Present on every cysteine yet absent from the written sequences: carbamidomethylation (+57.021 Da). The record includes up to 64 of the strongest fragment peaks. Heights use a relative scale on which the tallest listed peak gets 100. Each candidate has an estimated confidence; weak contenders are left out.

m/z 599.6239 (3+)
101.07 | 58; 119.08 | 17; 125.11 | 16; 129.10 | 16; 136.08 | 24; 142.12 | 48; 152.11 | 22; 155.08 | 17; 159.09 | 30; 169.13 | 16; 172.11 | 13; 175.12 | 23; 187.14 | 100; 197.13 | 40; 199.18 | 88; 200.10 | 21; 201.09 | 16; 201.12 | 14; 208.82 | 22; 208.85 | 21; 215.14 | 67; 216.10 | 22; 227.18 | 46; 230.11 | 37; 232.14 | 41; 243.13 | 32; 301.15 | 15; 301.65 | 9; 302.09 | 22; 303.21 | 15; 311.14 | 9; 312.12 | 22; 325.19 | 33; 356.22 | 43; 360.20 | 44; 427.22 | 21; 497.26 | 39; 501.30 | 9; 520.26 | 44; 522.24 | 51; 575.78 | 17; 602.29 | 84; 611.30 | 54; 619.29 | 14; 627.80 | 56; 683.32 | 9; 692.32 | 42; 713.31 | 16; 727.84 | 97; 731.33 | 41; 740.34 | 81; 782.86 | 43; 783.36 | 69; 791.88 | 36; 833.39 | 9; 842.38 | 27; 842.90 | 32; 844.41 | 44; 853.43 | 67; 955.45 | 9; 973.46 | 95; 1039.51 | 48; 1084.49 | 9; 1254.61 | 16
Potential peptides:
#1 LTQAESQWLENHQGR (90%)
Calculated mass: 1795.8602 Da
Source protein: tRNA (Adenosine(37)-N6)-threonylcarbamoyltransferase complex dimerization subunit type 1 TsaB (BSQ49_02955, A0A3S6QN41)
Residues: 218-232
Order not fixed by the main ion series: S6-Q7
Peak annotations:
101.07 | 58 <imm(Q)>; 119.08 | 17 <unassigned>; 125.11 | 16 <unassigned>; 129.10 | 16 <unassigned>; 136.08 | 24 <unassigned>; 142.12 | 48 <unassigned>; 152.11 | 22 <unassigned>; 155.08 | 17 <unassigned>; 159.09 | 30 <imm(W)>; 169.13 | 16 <unassigned>; 172.11 | 13 <int. QA-CO>; 175.12 | 23 <y1+>; 187.14 | 100 <a2+>; 197.13 | 40 <b2-H2O+>; 199.18 | 88 <unassigned>; 200.10 | 21 <int. QA>; 201.09 | 16 <int. AE>; 201.12 | 14 <unassigned>; 208.82 | 22 <unassigned>; 208.85 | 21 <unassigned>; 215.14 | 67 <b2+>; 216.10 | 22 <int. SQ>; 227.18 | 46 <unassigned>; 230.11 | 37 <int. TQ>; 232.14 | 41 <y2+>; 243.13 | 32 <int. LE>; 301.15 | 15 <int. TQA>; 301.65 | 9 <unassigned>; 302.09 | 22 <unassigned>; 303.21 | 15 <unassigned>; 311.14 | 9 <unassigned>; 312.12 | 22 <unassigned>; 325.19 | 33 <b3-H2O+>; 356.22 | 43 <unassigned>; 360.20 | 44 <y3+>; 427.22 | 21 <y7++>; 497.26 | 39 <y4+>; 501.30 | 9 <unassigned>; 520.26 | 44 <y8++>; 522.24 | 51 <unassigned>; 575.78 | 17 <y9-NH3++>; 602.29 | 84 <unassigned>; 611.30 | 54 <y5+>; 619.29 | 14 <y10-NH3++>; 627.80 | 56 <y10++>; 683.32 | 9 <y11-H2O++>; 692.32 | 42 <y11++>; 713.31 | 16 <unassigned>; 727.84 | 97 <y12++>; 731.33 | 41 <unassigned>; 740.34 | 81 <y6+>; 782.86 | 43 <y13-H2O++>; 783.36 | 69 <b13++>; 791.88 | 36 <y13++>; 833.39 | 9 <y14-H2O++>; 842.38 | 27 <y14++>; 842.90 | 32 <unassigned>; 844.41 | 44 <unassigned>; 853.43 | 67 <y7+>; 955.45 | 9 <unassigned>; 973.46 | 95 <unassigned>; 1039.51 | 48 <y8+>; 1084.49 | 9 <unassigned>; 1254.61 | 16 <y10+>
Likely also present: IIEIEPSENR (2+, m/z 600.32): 227.18 [b2+], 356.22 [b3+], 602.29 [y5+], 731.33 [y6+], 844.41 [y7+], 973.46 [y8+]

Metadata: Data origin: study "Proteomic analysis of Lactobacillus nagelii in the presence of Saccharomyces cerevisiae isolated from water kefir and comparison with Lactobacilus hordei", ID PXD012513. The protease used was trypsin. Setup: Q Exactive HF, HCD.